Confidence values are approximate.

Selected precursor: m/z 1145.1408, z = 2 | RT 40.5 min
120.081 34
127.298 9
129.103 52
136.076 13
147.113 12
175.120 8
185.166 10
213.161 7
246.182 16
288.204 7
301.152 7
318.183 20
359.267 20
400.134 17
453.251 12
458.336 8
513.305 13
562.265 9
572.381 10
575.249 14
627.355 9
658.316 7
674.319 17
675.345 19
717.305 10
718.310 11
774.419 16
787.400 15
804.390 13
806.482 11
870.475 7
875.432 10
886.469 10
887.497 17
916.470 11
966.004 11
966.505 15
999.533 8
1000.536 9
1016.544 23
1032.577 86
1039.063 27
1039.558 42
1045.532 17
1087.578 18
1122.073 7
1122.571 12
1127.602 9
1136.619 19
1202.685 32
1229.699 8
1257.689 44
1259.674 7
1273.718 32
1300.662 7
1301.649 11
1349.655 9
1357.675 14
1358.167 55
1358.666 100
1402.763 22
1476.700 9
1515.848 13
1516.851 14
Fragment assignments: y1 147.11 | y2 246.18 | y3 359.27 | y4 458.34 | y5 572.38 | y7 806.48 | y9 1032.58 | y11 1202.69 | y12 1273.72 | y13 1402.76 | y14 1515.85 | y19^2+ 1039.06 | b2 213.16 | b5 513.31 | b6 627.36 | b7 774.42 | b8 887.50 | b9 1016.54 | b10 1087.58 | b12 1257.69 | b17^2+ 916.47 | b18^2+ 966.00 | y1-H2O 129.10 | y18-NH3^2+ 966.51 | b8-NH3 870.48 | a2 185.17 | a12 1229.70 | precursor-NH3^2+ 1136.62 | int. KGD 301.15 | int. PESFN 575.25 | int. PESFNV 674.32 | imm. F 120.08 | y19^2+ M+1 1039.56 | y14 M+1 1516.85
ID: IVKGDNFLEAGLPESFNVLVK (0.99)
Modifications: none
Calculated monoisotopic mass: 2288.2416 Da
Error: +11.1 ppm
Intensity explained: 60%
Bonds covered: 14 of 20
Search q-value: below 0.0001
From protein: DNA-directed RNA polymerase subunit beta (rpoB, Q727C7)
Protein positions: 1323-1343
Residues whose order the peaks leave open: I1-V2, K3-D5, G11-L12, P13-E14, S15-F16

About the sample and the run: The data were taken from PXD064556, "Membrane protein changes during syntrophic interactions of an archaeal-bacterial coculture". Species listed for the study: Nitratidesulfovibrio vulgaris str. Hildenborough and Methanococcus maripaludis S2. Sample conditions: material: whole cells; medium: CCMA medium, anaerobic, 37 °C; time: stationary phase. Proteins were proteolysed with trypsin. Run on Orbitrap Exploris 480, fragmented with HCD.